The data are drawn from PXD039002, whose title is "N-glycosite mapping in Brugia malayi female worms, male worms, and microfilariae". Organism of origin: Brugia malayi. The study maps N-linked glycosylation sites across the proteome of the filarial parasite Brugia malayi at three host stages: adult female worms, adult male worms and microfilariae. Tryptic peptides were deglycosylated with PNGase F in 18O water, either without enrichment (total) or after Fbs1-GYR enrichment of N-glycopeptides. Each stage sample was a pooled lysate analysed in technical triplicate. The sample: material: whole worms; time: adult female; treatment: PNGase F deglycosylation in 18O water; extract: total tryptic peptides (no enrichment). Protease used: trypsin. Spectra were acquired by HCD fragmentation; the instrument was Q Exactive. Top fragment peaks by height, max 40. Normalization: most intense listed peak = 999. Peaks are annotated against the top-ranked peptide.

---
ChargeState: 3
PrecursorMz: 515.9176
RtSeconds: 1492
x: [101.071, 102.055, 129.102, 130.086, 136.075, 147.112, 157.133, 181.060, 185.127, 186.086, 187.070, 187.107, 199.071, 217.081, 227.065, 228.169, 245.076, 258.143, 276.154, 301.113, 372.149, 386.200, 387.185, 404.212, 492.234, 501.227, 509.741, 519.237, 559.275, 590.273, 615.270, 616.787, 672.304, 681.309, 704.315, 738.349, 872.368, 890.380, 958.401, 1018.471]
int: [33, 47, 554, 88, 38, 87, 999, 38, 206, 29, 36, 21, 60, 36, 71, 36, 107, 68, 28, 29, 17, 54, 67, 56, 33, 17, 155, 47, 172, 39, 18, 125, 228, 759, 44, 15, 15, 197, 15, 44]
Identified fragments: {"147.11": "y1 +K", "276.15": "y2 +E", "404.21": "y3 +Q", "519.24": "y4 +D", "590.27": "y5 +A", "704.32": "y6 +N", "890.38": "y8 +GE", "1018.47": "y9 +K", "509.74": "y9(2+)", "559.28": "y10(2+) +V", "616.79": "y11(2+) +D", "681.31": "y12(2+) +E", "492.23": "y13(3+) +I", "185.13": "b2 +AI", "129.10": "y1-H2O", "130.09": "y1-NH3", "258.14": "y2-H2O", "386.20": "y3-H2O", "387.19": "y3-NH3", "501.23": "y4-H2O", "872.37": "y8-H2O", "672.30": "y12-H2O(2+)", "157.13": "a2", "186.09": "int NA", "187.07": "int GE", "217.08": "int ED-CO", "227.07": "int ED-H2O", "228.17": "int VK", "245.08": "int ED", "301.11": "int GEN", "372.15": "int GENA", "101.07": "imm Q", "102.06": "imm E"}
Call: AIEDVKGENADQEK, probability 0.99
Formula: C63H104N18O27
Precursor error: -0.6 ppm
Intensity explained: 96%
Cleavages seen: 12 of 13
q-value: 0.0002
Stretches of unproven order: G7-E8